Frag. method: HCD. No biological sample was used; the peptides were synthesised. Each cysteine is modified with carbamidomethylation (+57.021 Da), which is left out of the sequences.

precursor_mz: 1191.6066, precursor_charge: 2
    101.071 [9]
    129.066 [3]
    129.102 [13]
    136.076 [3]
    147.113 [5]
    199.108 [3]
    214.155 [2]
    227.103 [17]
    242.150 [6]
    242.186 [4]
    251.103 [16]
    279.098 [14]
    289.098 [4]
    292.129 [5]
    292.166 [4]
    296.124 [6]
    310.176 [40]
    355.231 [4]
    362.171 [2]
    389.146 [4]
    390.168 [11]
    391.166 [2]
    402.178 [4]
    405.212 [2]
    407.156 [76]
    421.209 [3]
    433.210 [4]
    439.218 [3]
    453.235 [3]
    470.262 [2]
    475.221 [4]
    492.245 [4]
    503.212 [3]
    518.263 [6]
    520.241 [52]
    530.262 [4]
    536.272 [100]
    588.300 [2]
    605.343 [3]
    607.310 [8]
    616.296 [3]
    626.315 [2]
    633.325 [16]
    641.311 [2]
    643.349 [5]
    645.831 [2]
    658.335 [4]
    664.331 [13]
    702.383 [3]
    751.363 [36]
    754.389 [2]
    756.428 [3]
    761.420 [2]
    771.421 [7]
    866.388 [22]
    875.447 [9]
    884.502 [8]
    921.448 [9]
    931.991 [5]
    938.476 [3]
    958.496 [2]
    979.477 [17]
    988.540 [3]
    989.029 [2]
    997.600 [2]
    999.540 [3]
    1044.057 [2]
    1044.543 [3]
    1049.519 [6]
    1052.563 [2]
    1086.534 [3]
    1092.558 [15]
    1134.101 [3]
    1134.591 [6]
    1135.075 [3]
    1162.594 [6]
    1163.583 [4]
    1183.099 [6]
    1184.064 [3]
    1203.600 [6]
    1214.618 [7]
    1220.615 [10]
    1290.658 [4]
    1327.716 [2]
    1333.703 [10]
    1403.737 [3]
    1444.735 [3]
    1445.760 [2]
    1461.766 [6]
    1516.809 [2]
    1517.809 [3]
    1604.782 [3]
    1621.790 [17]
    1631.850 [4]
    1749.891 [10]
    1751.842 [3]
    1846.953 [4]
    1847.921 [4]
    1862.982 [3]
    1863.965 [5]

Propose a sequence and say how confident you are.
DYQLLKCQLQLLDSGAPEYK
Confidence: 0.99

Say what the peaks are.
{"Imm-Q": 101.071, "internal GA": 129.066, "y1-H2O": 129.102, "Imm-Y": 136.076, "y1": 147.113, "internal PE-CO": 199.108, "internal QL-CO": 214.155, "internal PE": 227.103, "internal QL": 242.150, "internal LK": 242.186, "a2": 251.103, "b2": 279.098, "internal CQ": 289.098, "internal YQ": 292.129, "y2-H2O": 292.166, "y2": 310.176, "b3-H2O": 389.146, "internal PEY": 390.168, "internal CQL": 402.178, "internal YQL": 405.212, "b3": 407.156, "y3-H2O": 421.209, "y3": 439.218, "internal QLLD": 470.262, "a4": 492.245, "b4-NH3": 503.212, "y4-H2O": 518.263, "b4": 520.241, "y4": 536.272, "y5": 607.310, "b5-NH3": 616.296, "b5": 633.325, "b10++": 645.831, "y6": 664.331, "y7": 751.363, "b6": 761.420, "y8": 866.388, "y15++": 875.447, "b7": 921.448, "y16++": 931.991, "y9": 979.477, "y17++": 988.540, "y18-NH3++": 1044.057, "b8": 1049.519, "y18++": 1052.563, "y10": 1092.558, "y19++": 1134.101, "b9": 1162.594, "parent-NH3++": 1183.099, "y11-NH3": 1203.600, "y11": 1220.615, "b10": 1290.658, "y12": 1333.703, "b11": 1403.737, "y13-NH3": 1444.735, "y13": 1461.766, "b12": 1516.809, "b12 isotope": 1517.809, "y14": 1621.790, "b13": 1631.850, "y15": 1749.891, "b16": 1846.953, "y16": 1862.982}

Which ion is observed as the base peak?
Ion: y4. m/z: 536.272. Corresponds to the last 4 residues (PEYK), charge 1+.